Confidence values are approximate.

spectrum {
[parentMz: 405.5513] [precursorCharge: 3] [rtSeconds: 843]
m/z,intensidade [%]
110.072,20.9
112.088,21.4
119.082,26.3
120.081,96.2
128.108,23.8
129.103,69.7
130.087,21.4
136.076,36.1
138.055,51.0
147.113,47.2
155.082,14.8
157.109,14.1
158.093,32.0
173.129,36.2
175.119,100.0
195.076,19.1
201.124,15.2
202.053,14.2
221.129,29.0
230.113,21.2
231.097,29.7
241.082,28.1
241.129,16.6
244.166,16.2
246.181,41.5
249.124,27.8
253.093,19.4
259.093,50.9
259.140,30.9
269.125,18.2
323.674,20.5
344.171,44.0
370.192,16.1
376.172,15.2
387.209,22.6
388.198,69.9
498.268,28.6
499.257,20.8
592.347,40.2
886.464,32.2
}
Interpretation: VTQSSTIHDVK
Match probability: 99%
Modifications: none
Formula: C51H87N15O19
Precursor mass error: +1.5 ppm
Share of listed intensity explained: 26%
Cleavages seen: 5 of 10
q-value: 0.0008
Protein match: Trans-2,3-enoyl-CoA reductase-like (TECRL, Q5HYJ1)
Organism: Homo sapiens
Neutral mass: 1213.632 Da
Order taken from the database: V1-T2, S4-I7, H8-D9
Fragment annotation:
  110.072 H immonium
  129.103 y1-H2O
  130.087 y1-NH3
  147.113 y1
  173.129 a2
  201.124 b2
  246.181 y2
  498.268 y4
  499.257 y9-NH3^2+
  886.464 y8

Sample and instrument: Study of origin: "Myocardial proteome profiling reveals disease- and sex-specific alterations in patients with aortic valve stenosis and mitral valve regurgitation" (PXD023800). Derived from Homo sapiens. The sample: run type: pooled QC; method: Q Exactive HF-X, label-free data-dependent acquisition, unfractionated. Protein cleavage by trypsin. Fragmentation type: HCD.